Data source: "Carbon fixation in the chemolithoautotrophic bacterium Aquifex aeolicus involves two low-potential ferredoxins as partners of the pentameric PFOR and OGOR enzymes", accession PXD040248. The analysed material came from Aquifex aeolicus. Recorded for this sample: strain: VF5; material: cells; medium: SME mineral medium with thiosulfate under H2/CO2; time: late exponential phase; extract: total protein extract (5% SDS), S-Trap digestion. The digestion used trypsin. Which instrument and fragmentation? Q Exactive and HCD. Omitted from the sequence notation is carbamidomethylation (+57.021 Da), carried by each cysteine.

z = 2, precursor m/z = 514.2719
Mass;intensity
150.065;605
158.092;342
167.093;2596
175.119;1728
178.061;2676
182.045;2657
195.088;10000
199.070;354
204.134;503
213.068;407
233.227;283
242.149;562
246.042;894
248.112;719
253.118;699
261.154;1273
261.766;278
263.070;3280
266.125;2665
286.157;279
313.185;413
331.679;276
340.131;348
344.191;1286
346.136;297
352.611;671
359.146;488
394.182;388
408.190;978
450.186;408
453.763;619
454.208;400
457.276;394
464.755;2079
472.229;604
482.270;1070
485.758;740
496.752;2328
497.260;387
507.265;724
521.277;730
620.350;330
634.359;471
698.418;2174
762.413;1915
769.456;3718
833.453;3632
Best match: GHAGAIIM(ox)GGK
Estimated probability: 0.99
Other contenders: none found
Modifications: oxidation on M8
Error: +1.2 ppm
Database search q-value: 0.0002
Protein: Succinate--CoA ligase [ADP-forming] subunit alpha (sucD, O67547)
Protein positions: 248-258
Marked peaks: 167.093 (a2), 195.088 (b2), 204.134 (y2), 242.149 (int(GAI)), 248.112 (b3-18), 261.154 (y3), 266.125 (b3), 313.185 (int(AGAI)), 344.191 (y4-64), 394.182 (b5), 408.190 (y4), 453.763 (y10-64(2+)), 457.276 (y5-64), 482.270 (p-64(2+)), 485.758 (y10(2+)), 507.265 (b6), 521.277 (y5), 620.350 (b7), 634.359 (y6), 698.418 (y8-64), 762.413 (y8), 769.456 (y9-64), 833.453 (y9)